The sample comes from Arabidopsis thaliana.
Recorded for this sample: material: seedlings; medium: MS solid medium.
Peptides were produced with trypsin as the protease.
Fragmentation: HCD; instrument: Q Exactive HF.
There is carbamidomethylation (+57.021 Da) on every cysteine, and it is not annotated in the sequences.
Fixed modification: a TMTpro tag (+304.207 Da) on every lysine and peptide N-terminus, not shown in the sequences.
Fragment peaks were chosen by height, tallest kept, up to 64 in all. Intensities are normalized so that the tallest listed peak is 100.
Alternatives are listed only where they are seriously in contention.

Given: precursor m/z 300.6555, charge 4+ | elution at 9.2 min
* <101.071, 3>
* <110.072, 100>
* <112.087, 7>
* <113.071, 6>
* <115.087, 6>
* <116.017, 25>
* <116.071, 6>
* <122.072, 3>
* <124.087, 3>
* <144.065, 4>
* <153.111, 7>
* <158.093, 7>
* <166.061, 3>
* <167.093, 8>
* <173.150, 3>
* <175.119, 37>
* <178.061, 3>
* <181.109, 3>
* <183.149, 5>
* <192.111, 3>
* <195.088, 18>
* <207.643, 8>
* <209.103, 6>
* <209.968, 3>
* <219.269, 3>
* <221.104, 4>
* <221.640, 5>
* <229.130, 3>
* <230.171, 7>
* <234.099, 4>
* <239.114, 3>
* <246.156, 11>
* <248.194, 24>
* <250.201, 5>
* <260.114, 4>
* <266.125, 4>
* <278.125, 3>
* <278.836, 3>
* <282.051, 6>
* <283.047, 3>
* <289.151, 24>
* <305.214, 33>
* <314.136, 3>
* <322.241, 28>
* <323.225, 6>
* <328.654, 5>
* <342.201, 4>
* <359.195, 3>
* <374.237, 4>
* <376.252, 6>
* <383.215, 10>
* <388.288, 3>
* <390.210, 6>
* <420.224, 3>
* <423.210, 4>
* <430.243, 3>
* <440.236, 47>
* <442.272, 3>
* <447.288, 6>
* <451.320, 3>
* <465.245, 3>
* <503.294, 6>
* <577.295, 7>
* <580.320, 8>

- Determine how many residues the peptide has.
  8 residues.

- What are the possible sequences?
  CGTHGHAR
P(correct): 0.99
Alternative assignments: none found

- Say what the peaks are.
  m/z 110.072: imm. H
m/z 440.236: y4
m/z 175.119: y1
m/z 305.214: cleaved tag
m/z 289.151: y5++
m/z 195.088: int. HG
m/z 246.156: y2
m/z 383.215: y3
m/z 167.093: int. HG-CO
m/z 112.087: imm. R-NH3
m/z 158.093: y1-NH3
m/z 577.295: y5
m/z 209.103: int. HA
m/z 266.125: int. GHA
m/z 423.210: y4-NH3
m/z 221.104: int. TH-H2O
m/z 229.130: y2-NH3
m/z 239.114: int. TH
m/z 181.109: int. HA-CO
m/z 192.111: y3++
m/z 465.245: b1

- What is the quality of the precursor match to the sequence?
  Against the calculated m/z of 300.6560, the error is -1.8 ppm.

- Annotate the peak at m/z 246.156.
  Ion y2 is the peak at m/z 246.156: the last 2 residues (AR), charge 1+.

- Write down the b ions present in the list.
  b1.